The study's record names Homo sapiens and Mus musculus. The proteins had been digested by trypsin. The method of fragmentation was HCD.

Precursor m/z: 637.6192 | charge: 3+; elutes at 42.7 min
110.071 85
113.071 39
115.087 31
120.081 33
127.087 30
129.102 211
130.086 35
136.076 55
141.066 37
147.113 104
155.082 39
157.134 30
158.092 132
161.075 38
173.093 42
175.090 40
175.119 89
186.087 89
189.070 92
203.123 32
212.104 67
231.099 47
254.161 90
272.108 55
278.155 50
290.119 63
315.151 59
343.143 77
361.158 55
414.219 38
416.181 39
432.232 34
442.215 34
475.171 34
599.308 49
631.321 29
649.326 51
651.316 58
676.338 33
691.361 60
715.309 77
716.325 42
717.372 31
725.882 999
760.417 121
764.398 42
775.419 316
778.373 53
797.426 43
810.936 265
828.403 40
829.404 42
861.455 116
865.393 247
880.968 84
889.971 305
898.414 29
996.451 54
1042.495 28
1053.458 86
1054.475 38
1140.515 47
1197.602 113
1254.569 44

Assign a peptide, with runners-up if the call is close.
1) NATELQNSGMSEEELMK (prob. 99%)

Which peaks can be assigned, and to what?
y1-H2O = 129.10; y1-NH3 = 130.09; y1 = 147.11; a2 = 158.09; b2 = 186.09; y2 = 278.16; b4 = 416.18; y5-H2O = 631.32; y5 = 649.33; y6 = 778.37; y7 = 865.39; y8 = 996.45; y9 = 1053.46; y10 = 1140.52

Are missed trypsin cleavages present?
No site was missed.

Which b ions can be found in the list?
b2 and b4.

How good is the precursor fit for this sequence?
Error -2.1 ppm vs. calculated m/z 637.6205.